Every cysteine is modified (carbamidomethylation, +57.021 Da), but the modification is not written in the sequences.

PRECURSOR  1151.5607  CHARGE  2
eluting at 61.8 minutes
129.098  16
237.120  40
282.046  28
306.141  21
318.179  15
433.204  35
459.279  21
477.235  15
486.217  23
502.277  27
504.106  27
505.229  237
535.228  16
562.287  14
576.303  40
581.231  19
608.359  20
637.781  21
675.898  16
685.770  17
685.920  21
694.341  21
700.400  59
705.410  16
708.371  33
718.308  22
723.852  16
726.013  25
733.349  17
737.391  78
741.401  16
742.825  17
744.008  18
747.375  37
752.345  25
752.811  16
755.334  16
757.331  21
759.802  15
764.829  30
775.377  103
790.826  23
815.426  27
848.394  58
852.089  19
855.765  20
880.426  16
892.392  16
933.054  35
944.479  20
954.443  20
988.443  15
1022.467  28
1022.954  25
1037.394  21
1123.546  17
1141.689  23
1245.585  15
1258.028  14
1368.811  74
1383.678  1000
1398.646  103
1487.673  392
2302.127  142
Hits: {"AAYLGQDPGDISGLEDPSVIER": "90%"}
Modifications: none | Molecular formula: C99H156N26O37 | Calculated mass: 2301.1125 Da | Precursor mass error: -2.4 ppm | Explained intensity: 20% | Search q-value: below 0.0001 | Protein match: acetate--CoA ligase (CPM_0020, A0A1N5S075) | Organism: Cuniculiplasma divulgatum | Order not shown by the fragments: A1-Y3, L4-D10, I11-G13, P17-R22
Assignments: 700.400 = y6; 815.426 = y7; 944.479 = y8; 306.141 = b3; 988.443 = b10; 1245.585 = b13; 1487.673 = b15; 2302.127 = parent

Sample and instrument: The analysed material came from Cuniculiplasma divulgatum. Sample details: strain: S5 (JCM 30642T); material: cells; medium: modified DSMZ medium 88. The proteins had been digested by trypsin.